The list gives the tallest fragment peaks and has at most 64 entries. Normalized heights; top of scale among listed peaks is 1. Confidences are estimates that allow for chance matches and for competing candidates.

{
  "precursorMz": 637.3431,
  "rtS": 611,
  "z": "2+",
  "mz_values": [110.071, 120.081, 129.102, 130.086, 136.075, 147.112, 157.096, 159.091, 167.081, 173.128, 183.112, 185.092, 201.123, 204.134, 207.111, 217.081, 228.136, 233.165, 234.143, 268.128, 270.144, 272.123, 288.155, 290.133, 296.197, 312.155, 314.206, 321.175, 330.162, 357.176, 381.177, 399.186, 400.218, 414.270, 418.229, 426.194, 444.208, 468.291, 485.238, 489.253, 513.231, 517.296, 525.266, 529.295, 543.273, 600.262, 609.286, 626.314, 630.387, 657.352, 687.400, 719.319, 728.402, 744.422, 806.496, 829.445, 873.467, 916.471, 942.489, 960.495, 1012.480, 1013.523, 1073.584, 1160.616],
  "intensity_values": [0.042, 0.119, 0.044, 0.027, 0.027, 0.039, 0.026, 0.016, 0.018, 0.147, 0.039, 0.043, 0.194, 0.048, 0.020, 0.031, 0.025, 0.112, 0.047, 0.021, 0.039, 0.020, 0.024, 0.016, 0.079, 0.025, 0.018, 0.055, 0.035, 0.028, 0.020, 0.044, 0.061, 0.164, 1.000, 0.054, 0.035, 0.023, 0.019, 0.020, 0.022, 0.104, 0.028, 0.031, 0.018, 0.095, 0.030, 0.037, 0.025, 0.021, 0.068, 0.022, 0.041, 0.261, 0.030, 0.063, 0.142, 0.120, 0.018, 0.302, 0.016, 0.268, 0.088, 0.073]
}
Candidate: LFPSTAQDPLGK - 99%
Modifications: none | Formula: C58H92N14O18 | Calculated mass: 1272.6714 Da | Error: +0.2 ppm | Explained intensity: 27% | Order not fixed by the main ion series: P9-L10
Fragment matches: 120.081: immonium F; 129.102: y1-H2O; 130.086: y1-NH3; 147.112: y1; 204.134: y2; 233.165: a2; 357.176: int. PSTA; 414.270: y4; 529.295: y5; 600.262: int. PSTAQD; 657.352: y6; 728.402: y7; 829.445: y8; 916.471: y9; 1013.523: y10; 1160.616: y11

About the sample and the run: Proteolysis was carried out with trypsin. Analysis was carried out on Orbitrap Fusion Lumos.